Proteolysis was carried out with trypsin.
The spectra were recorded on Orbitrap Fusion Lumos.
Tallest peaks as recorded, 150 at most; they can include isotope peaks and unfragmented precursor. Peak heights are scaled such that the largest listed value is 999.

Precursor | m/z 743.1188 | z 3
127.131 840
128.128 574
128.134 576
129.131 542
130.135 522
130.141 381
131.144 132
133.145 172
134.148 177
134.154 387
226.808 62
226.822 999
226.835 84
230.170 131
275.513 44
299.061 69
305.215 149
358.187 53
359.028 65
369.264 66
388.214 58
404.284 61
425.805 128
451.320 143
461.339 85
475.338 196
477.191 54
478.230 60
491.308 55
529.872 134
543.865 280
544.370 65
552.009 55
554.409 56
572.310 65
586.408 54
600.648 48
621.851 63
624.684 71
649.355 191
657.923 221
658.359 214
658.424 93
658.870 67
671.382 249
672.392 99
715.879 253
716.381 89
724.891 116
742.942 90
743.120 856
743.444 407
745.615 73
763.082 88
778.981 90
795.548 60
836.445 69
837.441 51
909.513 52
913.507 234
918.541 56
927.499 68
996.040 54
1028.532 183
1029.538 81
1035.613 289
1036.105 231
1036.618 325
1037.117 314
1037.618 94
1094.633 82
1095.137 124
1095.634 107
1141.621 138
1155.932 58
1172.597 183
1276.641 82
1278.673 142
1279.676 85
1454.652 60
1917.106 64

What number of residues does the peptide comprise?
14 residues in total.

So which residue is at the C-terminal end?
R, arginine.

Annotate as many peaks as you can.
y6 at 671.382; y8 +IE at 913.507; y9 +D at 1028.532; y10 +I at 1141.621; y11 +H at 1278.673; b1^2 +[+304.2071]-K[+304.2071] at 369.264; b2^2 +I at 425.805; b3^2 +V at 475.338; b4^2 +H at 543.865; b6^2 +ID at 657.923; b8^2 +IE at 778.981; p^3 at 743.120; tag ion at 305.215; tag reporter at 127.131; tag reporter at 128.128; tag reporter at 128.134; tag reporter at 129.131; tag reporter at 130.135; tag reporter at 130.141; tag reporter at 131.144; tag reporter at 133.145; tag reporter at 134.148; tag reporter at 134.154; b4^2 13C at 544.370; b6^2 13C at 658.424; y9 13C at 1029.538; y11 13C at 1279.676

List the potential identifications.
#1 [+304.2071]-K[+304.2071]IVHIDIEPTQIGR (0.99)

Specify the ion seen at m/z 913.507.
Ion: y8. m/z: 913.507. Corresponds to the last 8 residues (IEPTQIGR), charge 1+.